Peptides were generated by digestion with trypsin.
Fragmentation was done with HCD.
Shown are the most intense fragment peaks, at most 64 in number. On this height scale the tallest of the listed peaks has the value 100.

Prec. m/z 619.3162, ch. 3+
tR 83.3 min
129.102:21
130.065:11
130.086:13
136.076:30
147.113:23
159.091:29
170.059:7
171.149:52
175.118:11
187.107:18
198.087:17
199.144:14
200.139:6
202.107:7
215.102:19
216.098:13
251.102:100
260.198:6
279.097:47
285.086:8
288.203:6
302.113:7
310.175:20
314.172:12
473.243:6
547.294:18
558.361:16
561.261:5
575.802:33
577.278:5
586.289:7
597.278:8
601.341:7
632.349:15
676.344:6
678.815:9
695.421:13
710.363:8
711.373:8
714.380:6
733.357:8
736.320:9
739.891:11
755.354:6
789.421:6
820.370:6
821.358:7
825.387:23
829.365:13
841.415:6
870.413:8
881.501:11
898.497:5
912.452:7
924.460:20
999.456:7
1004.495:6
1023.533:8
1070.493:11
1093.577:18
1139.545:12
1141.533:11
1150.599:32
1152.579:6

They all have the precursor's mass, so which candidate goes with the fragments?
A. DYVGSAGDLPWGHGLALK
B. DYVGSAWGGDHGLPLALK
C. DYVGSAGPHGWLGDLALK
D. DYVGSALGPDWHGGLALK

D. Matched b and y ions per candidate: 9 for A, 7 for B, 7 for C and 14 for D.

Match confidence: 0.99
Fragment matches: 251.102 is a2, 279.097 is b2, 575.802 is y11 2+, 1150.599 is y11, 136.076 is immonium Y, 159.091 is immonium W, 147.113 is y1, 129.102 is y1-H2O, 547.294 is y10 2+, 1093.577 is y10, 198.087 is int GSA-H2O, 558.361 is y6, 632.349 is y12 2+, 695.421 is y7, 216.098 is int GSA, 130.086 is y1-NH3, 739.891 is y15 2+, 881.501 is y8, 711.373 is y14 2+, 302.113 is int DW, 789.421 is y16 2+, 260.198 is y2